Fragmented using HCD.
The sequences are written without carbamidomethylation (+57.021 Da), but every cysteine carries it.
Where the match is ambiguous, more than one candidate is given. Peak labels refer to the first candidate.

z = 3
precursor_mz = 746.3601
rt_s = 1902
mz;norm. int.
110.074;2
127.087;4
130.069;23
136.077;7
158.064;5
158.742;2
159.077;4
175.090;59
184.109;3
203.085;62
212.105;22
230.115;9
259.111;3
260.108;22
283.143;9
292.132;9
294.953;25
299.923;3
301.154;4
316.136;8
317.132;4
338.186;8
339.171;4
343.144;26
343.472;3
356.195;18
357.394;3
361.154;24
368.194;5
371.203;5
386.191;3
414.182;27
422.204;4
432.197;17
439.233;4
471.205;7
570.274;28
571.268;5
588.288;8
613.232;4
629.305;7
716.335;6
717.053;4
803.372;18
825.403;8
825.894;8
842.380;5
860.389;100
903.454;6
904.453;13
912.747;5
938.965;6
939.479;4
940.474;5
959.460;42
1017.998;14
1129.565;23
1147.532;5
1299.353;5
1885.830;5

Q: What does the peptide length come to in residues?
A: A total of 23 residues.

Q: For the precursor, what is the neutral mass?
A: 2236.058 Da, obtained as 3 × (m/z − 1.00728).

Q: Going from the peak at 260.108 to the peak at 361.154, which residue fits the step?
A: The match is threonine (T): gap 101.046, residue mass 101.048.

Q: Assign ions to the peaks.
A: 371.203: y3, 629.305: y6, 716.335: y7, 803.372: y8, 860.389: y9, 959.460: y10, 1129.565: y12, 825.403: y16++, 903.454: y18++, 938.965: y19++, 1017.998: y21++, 203.085: b2, 260.108: b3, 361.154: b4, 432.197: b5, 588.288: b7, 842.380: y9-H2O, 343.144: b4-H2O, 414.182: b5-H2O, 471.205: b6-H2O, 570.274: b7-H2O, 1147.532: b12-H2O, 175.090: a2, 159.077: internal GT, 212.105: internal QT-H2O, 230.115: internal QT, 292.132: internal YQ, 301.154: internal AGTA, 110.074: H immonium, 136.077: Y immonium

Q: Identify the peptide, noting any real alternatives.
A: MAGTAGVYQTQGLVGSSNGSSHK
Assignment confidence: 0.99
Lower-ranked matches: none

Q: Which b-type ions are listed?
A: b2, b3, b4, b5 and b7.

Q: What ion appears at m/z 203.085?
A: m/z 203.085 is labelled b2, which refers to the first 2 residues (MA), charge 1+.